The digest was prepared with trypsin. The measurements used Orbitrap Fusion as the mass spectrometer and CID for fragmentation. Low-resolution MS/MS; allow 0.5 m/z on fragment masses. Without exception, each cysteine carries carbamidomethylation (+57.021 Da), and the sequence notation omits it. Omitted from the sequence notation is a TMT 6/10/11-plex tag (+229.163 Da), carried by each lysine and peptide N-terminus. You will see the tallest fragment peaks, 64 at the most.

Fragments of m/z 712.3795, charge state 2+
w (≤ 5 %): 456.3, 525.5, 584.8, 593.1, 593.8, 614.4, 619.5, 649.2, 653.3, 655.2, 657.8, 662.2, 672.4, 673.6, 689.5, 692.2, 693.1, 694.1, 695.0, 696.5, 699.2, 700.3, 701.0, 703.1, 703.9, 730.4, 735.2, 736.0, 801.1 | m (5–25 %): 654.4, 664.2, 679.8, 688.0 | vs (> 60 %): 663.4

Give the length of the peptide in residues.
The peptide has 8 residues.

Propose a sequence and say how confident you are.
IIS[Phospho]AHGCK
Probability: 0.95
Not ruled out: none

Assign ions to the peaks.
663.4  precursor-98(2+)
703.1  precursor-18(2+)

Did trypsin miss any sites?
No site was missed.